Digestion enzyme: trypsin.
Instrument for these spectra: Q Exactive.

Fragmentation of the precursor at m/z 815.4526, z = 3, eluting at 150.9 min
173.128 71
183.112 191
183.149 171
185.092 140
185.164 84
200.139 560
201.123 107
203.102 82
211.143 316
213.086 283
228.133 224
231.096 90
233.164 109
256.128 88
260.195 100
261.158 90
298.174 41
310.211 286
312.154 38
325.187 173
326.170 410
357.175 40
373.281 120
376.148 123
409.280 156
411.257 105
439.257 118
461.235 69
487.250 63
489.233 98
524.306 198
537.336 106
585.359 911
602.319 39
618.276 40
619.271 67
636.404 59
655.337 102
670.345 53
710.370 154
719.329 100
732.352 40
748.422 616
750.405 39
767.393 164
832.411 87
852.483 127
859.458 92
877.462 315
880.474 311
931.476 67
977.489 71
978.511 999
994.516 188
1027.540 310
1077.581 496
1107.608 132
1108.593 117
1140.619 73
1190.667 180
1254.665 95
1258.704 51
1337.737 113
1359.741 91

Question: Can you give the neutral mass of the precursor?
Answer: The m/z less the proton mass (1.00728), all multiplied by 3, is 2443.336 Da.

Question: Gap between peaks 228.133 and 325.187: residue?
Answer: That is a gap of 97.054, so it matches proline (P) (residue mass 97.053).

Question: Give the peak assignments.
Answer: 978.511 y8 | 585.359 y5 | 748.422 y6 | 200.139 a2 | 1077.581 y9 | 326.170 internal PDL | 211.143 internal LP | 877.462 y7 | 310.211 internal PLV | 213.086 internal PD | 228.133 b2 | 524.306 internal PLVVD | 183.112 internal VT-18 | 994.516 b10 | 1190.667 y10 | 325.187 b3 | 183.149 internal LP-28 | 409.280 internal PLVV | 185.092 internal PD-28 | 1107.608 b11 | 376.148 internal YPD | 373.281 y3 | 439.257 internal PDLI | 1337.737 y11 | 233.164 internal LF-28 | 201.123 internal VT | 537.336 b5 | 260.195 y2 | 489.233 internal YPDL | 1254.665 b12 | 859.458 y7-18 | 261.158 internal LF | 231.096 internal TE | 203.102 internal TE-28 | 977.489 b10-17 | 173.128 internal VT-28 | 636.404 b6 | 357.175 internal ADGL

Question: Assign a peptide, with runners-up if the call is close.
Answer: NLPLVVDADGLFLVTEYPDLIK, 0.99

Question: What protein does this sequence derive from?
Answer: ATP-dependent (S)-NAD(P)H-hydrate dehydratase (MEDL_22262, A0A8S3RT37), residues 162 to 183 (shared; other genes: 1).

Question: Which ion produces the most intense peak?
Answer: The peak at m/z 978.511 is the ion y8, which here means the last 8 residues (TEYPDLIK), charge 1+.

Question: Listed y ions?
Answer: y2, y3, y5, y6, y7, y8, y9, y10 and y11.